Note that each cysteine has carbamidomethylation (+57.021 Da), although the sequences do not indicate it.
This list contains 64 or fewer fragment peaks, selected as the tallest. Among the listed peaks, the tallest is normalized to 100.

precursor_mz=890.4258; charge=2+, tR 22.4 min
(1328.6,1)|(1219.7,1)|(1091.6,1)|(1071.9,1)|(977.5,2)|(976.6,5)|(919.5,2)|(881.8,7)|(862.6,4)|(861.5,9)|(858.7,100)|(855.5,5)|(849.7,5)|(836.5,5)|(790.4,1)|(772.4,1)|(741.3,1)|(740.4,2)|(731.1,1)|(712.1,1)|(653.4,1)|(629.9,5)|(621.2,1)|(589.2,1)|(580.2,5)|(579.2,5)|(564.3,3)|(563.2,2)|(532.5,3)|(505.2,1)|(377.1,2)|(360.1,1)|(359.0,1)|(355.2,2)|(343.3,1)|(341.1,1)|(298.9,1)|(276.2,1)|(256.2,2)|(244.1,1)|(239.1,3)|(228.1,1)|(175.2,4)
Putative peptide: VRGM(ox)TQDDAHIYTTR
Estimated probability: 0.99
Modified residues: oxidation on M4
Elemental formula: C73H118N24O26S
Monoisotopic mass: 1778.8370 Da
Precursor mass error: +0.0 ppm
Explained intensity: 17%
Backbone bonds with an ion: 6 of 14
From protein: Threonine--tRNA ligase (thrS, A0QWG2)
Position in protein: 408-422
Neutral mass: 1778.837 Da
Peak assignments: y7 = 861.5; y8 = 976.6; y7 iso1 = 862.6; y1 = 175.2; b2-NH3 = 239.1; b10++ = 564.3; b2 = 256.2; b8 = 919.5; y8 iso1 = 977.5; y2 = 276.2; y5 = 653.4

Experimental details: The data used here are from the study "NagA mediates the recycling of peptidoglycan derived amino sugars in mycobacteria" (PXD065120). Sample: Mycolicibacterium smegmatis. Sample details: material: whole cells; medium: Middlebrook 7H9; time: mid-exponential phase (OD600 0.8); genotype: wild type. Digestion was done with trypsin. Source instrument: Orbitrap Fusion. Fragment masses are of low resolution, good to about 0.5 m/z.